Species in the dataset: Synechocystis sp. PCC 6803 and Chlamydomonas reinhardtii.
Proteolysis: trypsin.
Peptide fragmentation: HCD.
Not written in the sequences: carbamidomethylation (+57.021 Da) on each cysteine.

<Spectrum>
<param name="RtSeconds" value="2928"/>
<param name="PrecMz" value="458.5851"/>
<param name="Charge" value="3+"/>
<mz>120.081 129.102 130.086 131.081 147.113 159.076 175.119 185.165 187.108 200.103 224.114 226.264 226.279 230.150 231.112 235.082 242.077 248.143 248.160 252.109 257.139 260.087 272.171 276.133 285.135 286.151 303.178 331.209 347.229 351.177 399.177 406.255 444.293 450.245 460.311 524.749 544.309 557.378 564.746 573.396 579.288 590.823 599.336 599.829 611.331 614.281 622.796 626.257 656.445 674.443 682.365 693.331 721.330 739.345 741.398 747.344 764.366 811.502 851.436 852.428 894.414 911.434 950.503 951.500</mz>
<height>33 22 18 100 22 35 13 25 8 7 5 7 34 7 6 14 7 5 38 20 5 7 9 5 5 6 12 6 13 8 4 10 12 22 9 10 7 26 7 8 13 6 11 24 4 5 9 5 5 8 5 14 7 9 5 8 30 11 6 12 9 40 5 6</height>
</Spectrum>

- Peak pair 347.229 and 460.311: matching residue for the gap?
  Gap 113.082: leucine or isoleucine (L/I), residue mass 113.084.

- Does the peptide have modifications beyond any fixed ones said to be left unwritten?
  None.

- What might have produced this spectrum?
  SAQFEHTLIVTK [very high, 99%]

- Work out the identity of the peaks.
  a2 at 131.081, y2 at 248.160, b2 at 159.076, F immonium at 120.081, y10-NH3++ at 599.829, y1 at 147.113, y1-H2O at 129.102, y1-NH3 at 130.086, y3 at 347.229, y7 at 811.502, y10-H2O++ at 599.336, y7++ at 406.255, y4 at 460.311, y5 at 573.396, y6 at 674.443, y2-H2O at 230.150, y9++ at 544.309, internal AQ at 200.103, internal QF at 276.133

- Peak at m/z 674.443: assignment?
  The peak at m/z 674.443 comes from y6, that is, the last 6 residues (TLIVTK), charge 1+.